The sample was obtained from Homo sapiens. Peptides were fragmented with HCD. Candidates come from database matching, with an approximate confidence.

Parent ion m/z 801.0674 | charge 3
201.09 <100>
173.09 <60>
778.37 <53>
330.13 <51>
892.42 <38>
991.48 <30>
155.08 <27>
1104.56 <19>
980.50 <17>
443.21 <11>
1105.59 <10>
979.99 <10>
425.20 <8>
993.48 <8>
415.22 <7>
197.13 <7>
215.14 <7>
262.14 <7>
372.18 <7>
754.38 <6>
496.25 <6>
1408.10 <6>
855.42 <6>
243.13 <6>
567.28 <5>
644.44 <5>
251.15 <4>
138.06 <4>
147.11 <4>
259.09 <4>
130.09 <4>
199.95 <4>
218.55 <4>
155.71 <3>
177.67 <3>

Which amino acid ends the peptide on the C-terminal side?
K (lysine).

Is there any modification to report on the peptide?
Modifications to report: none.

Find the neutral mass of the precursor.
The calculation (m/z − 1.00728) × 3 returns 2400.180 Da.

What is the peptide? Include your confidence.
#1 AEELTSTSVEHIIVNPNAAYDK (confidence 0.99)

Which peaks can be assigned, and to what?
- 130.09: y1-NH3
- 147.11: y1
- 173.09: a2
- 197.13: internal LT-H2O
- 201.09: b2
- 215.14: internal LT
- 243.13: internal EL
- 251.15: internal HI
- 259.09: internal EE
- 262.14: y2
- 330.13: b3
- 372.18: internal EEL
- 415.22: a4
- 425.20: y3
- 443.21: b4
- 496.25: y4
- 567.28: y5
- 778.37: y7
- 892.42: y8
- 979.99: y18++
- 980.50: y18++ isotope
- 991.48: y9
- 1104.56: y10